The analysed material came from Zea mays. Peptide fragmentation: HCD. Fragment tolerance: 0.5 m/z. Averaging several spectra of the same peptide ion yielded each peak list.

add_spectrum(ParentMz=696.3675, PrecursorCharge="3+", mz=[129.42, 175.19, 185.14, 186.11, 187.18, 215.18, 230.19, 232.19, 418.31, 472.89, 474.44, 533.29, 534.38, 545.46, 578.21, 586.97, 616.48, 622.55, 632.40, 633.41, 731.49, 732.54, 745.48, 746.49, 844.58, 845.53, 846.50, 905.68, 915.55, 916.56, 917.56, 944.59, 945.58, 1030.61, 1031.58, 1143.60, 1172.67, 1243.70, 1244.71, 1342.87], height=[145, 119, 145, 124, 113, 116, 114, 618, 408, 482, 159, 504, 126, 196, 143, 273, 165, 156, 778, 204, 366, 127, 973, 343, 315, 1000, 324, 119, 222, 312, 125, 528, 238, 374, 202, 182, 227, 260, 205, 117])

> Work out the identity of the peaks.
- y_1+, 175.19
- y_2+, 232.19
- y_4+, 418.31
- y_5+, 533.29
- y_6+, 632.40
- y_7+, 745.48
- y_8+, 844.58
- y_9+, 915.55
- y_10+, 1030.61
- y_11+, 1143.60
- b_4+, 474.44
- b_5+, 545.46
- b_6+, 616.48
- b_7+, 731.49
- b_8+, 845.53
- b_9+, 944.59
- b_9++, 472.89
- b_11+, 1172.67
- b_11++, 586.97
- b_12+, 1243.70
- b_12++, 622.55
- b_13+, 1342.87
- y_2-NH3+, 215.18
- a_9+, 916.56
- y_5+ 13C, 534.38
- y_6+ 13C, 633.41
- b_7+ 13C, 732.54
- y_7+ 13C, 746.49
- b_8+ 13C, 846.50
- b_9+ 13C, 945.58
- y_10+ 13C, 1031.58
- b_12+ 13C, 1244.71

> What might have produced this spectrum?
RFGLAADNVLDAVLVDADGR [confident]